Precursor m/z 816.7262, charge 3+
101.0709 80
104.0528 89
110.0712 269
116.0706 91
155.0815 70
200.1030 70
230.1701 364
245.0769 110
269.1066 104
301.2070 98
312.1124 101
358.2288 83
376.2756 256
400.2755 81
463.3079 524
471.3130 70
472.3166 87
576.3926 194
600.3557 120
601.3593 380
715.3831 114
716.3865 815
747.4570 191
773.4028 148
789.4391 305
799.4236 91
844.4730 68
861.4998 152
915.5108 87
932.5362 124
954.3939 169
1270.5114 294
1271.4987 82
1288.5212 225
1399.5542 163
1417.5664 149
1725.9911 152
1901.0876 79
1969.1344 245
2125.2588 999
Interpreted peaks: y1+ (376.2756), y2+ (463.3079), y3+ (576.3926), y5+ (747.4570), y6+ (861.4998), y7+ (932.5362), b2+ (200.1030), b11+ (1288.5212), b12+ (1417.5664), y6-NH3+ (844.4730), y7-NH3+ (915.5108), b8-NH3+ (954.3939), b11-H2O+ (1270.5114), b11-NH3+ (1271.4987), b12-H2O+ (1399.5542), a1+ (101.0709), imm M (104.0528), cleaved tag (230.1701)
Likeliest peptide: QAQQDRDEMADEVANGNLSK[+229.1629], probability 0.90
Calculated mass: 2447.1550 Da
Matched intensity: 42%
Cleavages seen: 9 of 19
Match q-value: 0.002
Species: Homo sapiens
Neutral mass: 2447.157 Da
Residues whose order the peaks leave open: Q1-A2, Q3-D11, G16-N17

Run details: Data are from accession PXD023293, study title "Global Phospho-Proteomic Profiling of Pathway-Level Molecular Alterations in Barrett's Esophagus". The biological material was derived from Homo sapiens. Sample conditions: material: esophageal biopsy; multiplexed: Barrett's esophagus, paired adjacent normal and non-Barrett's control biopsies. Peptides were produced with trypsin as the protease. Instrument for these spectra: Q Exactive HF-X. Note that fragments of known charge are reported as if singly charged.